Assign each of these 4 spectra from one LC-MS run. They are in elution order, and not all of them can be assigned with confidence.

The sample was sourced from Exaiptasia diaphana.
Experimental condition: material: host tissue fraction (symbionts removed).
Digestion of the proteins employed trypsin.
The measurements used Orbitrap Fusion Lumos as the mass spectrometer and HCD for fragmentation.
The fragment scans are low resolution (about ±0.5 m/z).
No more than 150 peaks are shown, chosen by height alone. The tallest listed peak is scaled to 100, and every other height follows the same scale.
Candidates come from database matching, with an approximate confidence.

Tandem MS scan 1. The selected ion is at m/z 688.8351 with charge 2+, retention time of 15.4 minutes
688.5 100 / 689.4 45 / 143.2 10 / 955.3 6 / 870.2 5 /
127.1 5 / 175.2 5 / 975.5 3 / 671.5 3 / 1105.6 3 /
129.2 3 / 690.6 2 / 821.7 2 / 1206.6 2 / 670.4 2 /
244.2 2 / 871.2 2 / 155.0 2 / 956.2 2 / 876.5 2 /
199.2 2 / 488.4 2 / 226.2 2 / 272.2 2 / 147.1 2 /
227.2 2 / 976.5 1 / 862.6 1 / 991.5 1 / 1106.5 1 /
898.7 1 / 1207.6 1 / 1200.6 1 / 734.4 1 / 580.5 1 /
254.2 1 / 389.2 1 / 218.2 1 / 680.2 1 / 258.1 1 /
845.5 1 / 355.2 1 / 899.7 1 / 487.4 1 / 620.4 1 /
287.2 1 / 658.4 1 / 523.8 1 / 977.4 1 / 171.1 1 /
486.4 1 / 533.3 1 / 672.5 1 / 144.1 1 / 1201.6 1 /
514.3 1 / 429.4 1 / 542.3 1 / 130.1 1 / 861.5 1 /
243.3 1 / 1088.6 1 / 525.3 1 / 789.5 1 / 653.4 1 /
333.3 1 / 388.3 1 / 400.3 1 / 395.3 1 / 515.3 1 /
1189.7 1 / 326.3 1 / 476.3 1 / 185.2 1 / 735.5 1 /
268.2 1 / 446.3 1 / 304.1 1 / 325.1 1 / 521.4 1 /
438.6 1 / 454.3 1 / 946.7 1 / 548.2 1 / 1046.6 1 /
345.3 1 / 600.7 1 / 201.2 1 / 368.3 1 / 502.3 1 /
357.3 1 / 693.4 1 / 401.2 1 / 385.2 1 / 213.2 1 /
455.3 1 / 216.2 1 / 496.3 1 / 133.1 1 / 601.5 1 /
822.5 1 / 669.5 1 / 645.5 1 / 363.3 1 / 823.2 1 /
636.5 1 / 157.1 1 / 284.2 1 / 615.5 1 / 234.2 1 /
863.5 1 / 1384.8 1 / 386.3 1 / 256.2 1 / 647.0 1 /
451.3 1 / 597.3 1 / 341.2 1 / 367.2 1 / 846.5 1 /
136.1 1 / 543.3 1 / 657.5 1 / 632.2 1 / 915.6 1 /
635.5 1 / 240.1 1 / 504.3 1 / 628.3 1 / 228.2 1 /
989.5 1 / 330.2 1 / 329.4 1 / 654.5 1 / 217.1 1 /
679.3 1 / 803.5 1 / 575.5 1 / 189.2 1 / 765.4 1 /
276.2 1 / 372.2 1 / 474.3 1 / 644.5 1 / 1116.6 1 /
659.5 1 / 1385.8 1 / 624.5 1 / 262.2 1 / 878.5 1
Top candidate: (cam)-ITNEQNSSLDAK
Estimated probability: 0.85
Other candidates: anything else, probability 0.15
Calculated monoisotopic mass: 1375.6579 Da; Cleavages seen: 11 of 11; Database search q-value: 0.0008
Peak identities: 143.2 -> a1 | 1105.6 -> y10 | 129.2 -> y1-H2O | 1206.6 -> y11 | 244.2 -> a2 | 272.2 -> b2 | 147.1 -> y1 | 862.6 -> y8 | 991.5 -> y9 | 1106.5 -> y10 isotope | 1207.6 -> y11 isotope | 734.4 -> y7 | 254.2 -> b2-H2O | 218.2 -> y2 | 845.5 -> y8-NH3 | 620.4 -> y6 | 171.1 -> b1 | 533.3 -> y5 | 429.4 -> y4-NH3 | 1088.6 -> y10-NH3 | 333.3 -> y3 | 1189.7 -> y11-NH3 | 735.5 -> y7 isotope | 446.3 -> y4 | 201.2 -> y2-NH3 | 368.3 -> b3-H2O | 863.5 -> y8 isotope | 846.5 -> y8-NH3 isotope

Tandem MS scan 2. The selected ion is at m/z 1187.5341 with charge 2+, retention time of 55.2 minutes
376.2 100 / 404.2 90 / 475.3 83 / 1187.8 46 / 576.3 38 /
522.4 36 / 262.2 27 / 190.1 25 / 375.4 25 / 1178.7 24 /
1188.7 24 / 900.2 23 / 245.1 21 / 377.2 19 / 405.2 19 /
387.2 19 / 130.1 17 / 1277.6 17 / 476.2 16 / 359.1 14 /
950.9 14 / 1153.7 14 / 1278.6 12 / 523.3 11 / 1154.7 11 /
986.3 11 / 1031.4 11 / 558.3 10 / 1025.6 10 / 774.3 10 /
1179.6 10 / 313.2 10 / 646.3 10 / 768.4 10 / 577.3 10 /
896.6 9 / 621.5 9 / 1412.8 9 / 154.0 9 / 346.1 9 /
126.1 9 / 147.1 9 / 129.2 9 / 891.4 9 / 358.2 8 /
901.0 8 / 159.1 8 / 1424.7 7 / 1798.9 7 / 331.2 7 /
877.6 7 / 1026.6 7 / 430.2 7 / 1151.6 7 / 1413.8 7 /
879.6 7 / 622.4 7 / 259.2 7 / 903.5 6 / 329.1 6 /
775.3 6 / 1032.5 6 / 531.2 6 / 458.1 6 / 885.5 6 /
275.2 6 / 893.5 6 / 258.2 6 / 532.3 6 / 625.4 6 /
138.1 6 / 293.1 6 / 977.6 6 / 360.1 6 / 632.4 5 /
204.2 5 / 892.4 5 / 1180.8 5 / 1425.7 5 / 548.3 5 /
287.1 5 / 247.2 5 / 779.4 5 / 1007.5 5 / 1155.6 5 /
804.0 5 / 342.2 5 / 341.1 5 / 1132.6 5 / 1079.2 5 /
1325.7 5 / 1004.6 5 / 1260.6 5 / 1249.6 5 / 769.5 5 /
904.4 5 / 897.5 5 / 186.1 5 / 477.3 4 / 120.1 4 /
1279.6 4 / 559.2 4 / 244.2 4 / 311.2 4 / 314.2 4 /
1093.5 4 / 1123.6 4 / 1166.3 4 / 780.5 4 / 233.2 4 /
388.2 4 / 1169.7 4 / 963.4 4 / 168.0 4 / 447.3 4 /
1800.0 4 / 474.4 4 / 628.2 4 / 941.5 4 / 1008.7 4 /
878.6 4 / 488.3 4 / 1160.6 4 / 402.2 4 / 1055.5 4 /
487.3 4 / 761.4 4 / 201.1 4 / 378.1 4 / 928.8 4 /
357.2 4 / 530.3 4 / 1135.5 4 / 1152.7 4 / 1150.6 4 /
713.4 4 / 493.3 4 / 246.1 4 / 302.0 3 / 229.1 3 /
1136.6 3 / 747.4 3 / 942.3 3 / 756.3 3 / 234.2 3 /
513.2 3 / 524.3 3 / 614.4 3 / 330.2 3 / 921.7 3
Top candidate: (cam)-C(cam)WATPSSDSGDKEQFVFIDK
Estimated probability: 0.85
Other candidates: anything else, probability 0.15
Calculated monoisotopic mass: 2373.0583 Da; Cleavages seen: 14 of 19; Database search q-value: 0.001
Peak identities: 376.2 -> a2 | 404.2 -> b2 | 475.3 -> b3 | 576.3 -> b4 | 522.4 -> y4 | 262.2 -> y2 | 190.1 -> a1 | 375.4 -> y3 | 1178.7 -> parent-H2O 2+ | 900.2 -> y16 2+ | 245.1 -> y2-NH3 | 405.2 -> b2 isotope | 387.2 -> b2-NH3 | 130.1 -> y1-NH3 | 476.2 -> b3 isotope | 1153.7 -> y9 | 523.3 -> y4 isotope | 1154.7 -> y9 isotope | 986.3 -> y18 2+ | 1031.4 -> b9-H2O | 558.3 -> b4-H2O | 1025.6 -> y8 | 768.4 -> y6 | 577.3 -> b4 isotope | 896.6 -> y7 | 621.5 -> y5 | 1412.8 -> y12 | 147.1 -> y1 | 129.2 -> y1-H2O | 358.2 -> y3-NH3 | 159.1 -> imm(W) | 1798.9 -> y16 | 1026.6 -> y8 isotope | 1413.8 -> y12 isotope | 879.6 -> y7-NH3 | 548.3 -> a4 | 1325.7 -> y11 | 769.5 -> y6 isotope | 897.5 -> y7 isotope | 120.1 -> imm(F) | 559.2 -> b4-H2O isotope | 244.2 -> y2-H2O | 388.2 -> b2-NH3 isotope | 447.3 -> a3 | 1800.0 -> y16 isotope

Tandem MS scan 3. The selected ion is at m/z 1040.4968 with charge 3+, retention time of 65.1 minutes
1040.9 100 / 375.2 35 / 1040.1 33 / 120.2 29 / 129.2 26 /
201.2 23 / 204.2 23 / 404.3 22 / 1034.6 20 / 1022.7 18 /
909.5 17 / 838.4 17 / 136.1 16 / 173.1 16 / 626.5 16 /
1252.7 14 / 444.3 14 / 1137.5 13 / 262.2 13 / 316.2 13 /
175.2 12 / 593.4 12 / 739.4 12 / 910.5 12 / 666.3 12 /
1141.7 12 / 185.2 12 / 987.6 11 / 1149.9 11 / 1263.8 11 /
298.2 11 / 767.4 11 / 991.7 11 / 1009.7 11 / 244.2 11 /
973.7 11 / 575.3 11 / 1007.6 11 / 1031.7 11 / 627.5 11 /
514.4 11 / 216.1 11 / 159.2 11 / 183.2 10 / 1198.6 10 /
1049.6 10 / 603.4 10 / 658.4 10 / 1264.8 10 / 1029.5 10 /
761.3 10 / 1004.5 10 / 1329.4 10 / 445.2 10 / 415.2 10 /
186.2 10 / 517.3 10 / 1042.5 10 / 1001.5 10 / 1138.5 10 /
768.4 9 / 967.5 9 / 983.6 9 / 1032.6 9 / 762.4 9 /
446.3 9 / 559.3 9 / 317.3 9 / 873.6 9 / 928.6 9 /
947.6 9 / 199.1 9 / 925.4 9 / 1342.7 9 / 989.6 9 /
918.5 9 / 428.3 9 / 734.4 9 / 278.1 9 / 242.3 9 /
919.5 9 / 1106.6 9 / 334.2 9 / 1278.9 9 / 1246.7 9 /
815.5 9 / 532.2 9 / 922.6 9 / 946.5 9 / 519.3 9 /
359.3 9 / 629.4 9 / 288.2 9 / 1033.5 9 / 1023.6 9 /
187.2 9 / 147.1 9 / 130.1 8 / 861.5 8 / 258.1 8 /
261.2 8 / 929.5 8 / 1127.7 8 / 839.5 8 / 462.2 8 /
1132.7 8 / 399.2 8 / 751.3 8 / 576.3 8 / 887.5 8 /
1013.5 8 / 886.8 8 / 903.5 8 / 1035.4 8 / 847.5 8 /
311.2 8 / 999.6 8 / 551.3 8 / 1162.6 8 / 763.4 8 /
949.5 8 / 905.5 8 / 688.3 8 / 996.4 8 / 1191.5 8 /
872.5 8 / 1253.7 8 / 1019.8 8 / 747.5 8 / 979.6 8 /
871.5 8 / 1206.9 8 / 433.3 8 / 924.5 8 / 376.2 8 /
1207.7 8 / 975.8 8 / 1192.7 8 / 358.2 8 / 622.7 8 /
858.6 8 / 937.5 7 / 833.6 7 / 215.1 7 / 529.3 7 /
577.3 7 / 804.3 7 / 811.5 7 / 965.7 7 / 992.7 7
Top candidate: EAFNMIDQNRDGFISKDDLAATFDSLGK isolated at M+1
Estimated probability: 0.95
Other candidates: none in contention
Calculated monoisotopic mass: 3117.4713 Da; Cleavages seen: 17 of 27; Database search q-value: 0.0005
Peak identities: 120.2 -> imm(F) | 129.2 -> y1-H2O | 201.2 -> b2 | 204.2 -> y2 | 404.3 -> y4 | 1034.6 -> parent-H2O 3+ | 1022.7 -> y10 | 909.5 -> y9 | 838.4 -> y8 | 173.1 -> a2 | 1252.7 -> y12 | 1137.5 -> y11 | 593.4 -> b5 | 910.5 -> y9 isotope | 666.3 -> y6 | 1149.9 -> y21 2+ | 1263.8 -> y23 2+ | 767.4 -> y7 | 991.7 -> b17 2+ or b27 3+ | 973.7 -> y26 3+ | 1329.4 -> y24 2+ | 1138.5 -> y11 isotope | 734.4 -> y14 2+ | 519.3 -> y5 | 1023.6 -> y10 isotope | 147.1 -> y1 | 839.5 -> y8 isotope | 462.2 -> b4 | 949.5 -> b8 | 688.3 -> b6-H2O | 1253.7 -> y12 isotope

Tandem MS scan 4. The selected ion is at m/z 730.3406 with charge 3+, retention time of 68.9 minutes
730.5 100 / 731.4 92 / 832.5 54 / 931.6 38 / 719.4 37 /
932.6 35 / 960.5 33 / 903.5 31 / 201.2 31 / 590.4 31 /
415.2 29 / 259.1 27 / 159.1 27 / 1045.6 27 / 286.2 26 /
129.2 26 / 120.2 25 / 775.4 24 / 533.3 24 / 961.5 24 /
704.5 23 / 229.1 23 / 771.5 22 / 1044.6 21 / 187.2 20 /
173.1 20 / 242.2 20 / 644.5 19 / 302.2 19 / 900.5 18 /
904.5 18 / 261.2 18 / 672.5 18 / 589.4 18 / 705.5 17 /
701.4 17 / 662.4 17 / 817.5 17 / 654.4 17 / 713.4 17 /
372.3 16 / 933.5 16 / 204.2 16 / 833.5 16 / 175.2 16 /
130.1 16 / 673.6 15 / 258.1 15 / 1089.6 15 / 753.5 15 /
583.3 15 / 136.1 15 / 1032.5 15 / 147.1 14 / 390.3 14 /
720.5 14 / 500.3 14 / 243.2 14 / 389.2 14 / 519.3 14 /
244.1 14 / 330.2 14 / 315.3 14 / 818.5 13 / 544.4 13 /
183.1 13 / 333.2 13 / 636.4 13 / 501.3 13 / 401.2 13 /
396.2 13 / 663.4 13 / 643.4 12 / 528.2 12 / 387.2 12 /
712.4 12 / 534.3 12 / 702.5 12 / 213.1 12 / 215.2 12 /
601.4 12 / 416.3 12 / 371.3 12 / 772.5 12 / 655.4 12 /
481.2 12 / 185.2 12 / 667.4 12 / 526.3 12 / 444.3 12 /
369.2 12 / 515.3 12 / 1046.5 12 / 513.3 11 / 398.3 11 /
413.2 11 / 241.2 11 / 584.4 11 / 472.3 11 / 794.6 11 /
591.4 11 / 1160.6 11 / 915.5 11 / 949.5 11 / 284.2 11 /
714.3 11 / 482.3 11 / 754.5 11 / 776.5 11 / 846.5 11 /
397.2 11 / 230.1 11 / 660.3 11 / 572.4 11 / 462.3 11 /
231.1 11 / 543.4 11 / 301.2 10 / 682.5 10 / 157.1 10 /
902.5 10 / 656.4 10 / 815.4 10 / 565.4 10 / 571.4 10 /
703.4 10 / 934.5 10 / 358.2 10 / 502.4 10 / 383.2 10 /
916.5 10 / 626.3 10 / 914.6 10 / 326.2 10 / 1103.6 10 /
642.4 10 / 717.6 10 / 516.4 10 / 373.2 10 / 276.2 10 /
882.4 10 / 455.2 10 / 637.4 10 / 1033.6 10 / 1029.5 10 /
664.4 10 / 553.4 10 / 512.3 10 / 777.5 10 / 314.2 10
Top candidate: EELQTAVEEAEGALEAE(cam)EGK
Estimated probability: 0.50
Other candidates: EELQTAVEEAEGALEAEE(cam)GK, probability 0.10; EELQTAVEEAEGALE(cam)AEEGK, probability 0.10; anything else, probability 0.30
Peak identities for the first candidate: 832.5 -> y7 | 719.4 -> y6 | 960.5 -> y9 | 903.5 -> y8 | 590.4 -> y5 | 259.1 -> b2 | 129.2 -> y1-H2O | 961.5 -> y9 isotope | 771.5 -> b7 | 900.5 -> b8 | 904.5 -> y8 isotope | 672.5 -> b6 | 654.4 -> b6-H2O | 372.3 -> b3 | 204.2 -> y2 | 833.5 -> y7 isotope | 1089.6 -> y10 | 583.3 -> b5-H2O | 147.1 -> y1 | 720.5 -> y6 isotope | 500.3 -> b4 | 519.3 -> y4 | 333.2 -> y3 | 601.4 -> b5 | 772.5 -> b7 isotope | 591.4 -> y5 isotope | 1160.6 -> y11 | 815.4 -> y7-NH3 | 1029.5 -> b9